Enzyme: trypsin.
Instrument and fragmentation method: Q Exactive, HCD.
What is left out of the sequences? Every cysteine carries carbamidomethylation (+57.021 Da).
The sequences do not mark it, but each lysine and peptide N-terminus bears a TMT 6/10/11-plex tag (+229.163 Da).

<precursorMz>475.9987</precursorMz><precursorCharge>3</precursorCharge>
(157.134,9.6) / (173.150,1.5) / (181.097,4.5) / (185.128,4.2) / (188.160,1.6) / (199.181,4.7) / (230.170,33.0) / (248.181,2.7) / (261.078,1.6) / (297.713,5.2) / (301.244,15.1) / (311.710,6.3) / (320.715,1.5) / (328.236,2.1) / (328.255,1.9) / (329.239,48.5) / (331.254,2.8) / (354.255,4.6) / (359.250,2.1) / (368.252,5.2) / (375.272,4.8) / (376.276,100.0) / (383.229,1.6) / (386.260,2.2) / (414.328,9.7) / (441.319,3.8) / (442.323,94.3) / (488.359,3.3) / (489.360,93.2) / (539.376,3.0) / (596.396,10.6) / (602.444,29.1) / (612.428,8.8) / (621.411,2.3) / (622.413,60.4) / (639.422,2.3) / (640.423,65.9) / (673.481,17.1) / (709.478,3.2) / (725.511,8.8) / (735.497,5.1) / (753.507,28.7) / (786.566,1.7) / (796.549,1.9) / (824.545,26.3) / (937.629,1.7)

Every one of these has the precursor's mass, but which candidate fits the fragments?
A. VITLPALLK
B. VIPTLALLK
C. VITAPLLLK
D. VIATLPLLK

Answer: B
Matched b and y ions stand at 9 for A, 12 for B, 7 for C and 7 for D.

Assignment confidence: 99%
Peak labels: y1 (376.276), y2 (489.360), y3 (602.444), y4 (673.481), y5 (786.566), b1 (329.239), b2 (442.323), b3 (539.376), b4 (640.423), b5 (753.507), b6 (824.545), b7 (937.629), y1-NH3 (359.250), b4-H2O (622.413), b5-H2O (735.497), a1 (301.244), a2 (414.328), a4 (612.428), a5 (725.511), a6 (796.549), LA-CO internal (157.134), LA internal (185.128), PTLA internal (383.229), whole tag (230.170)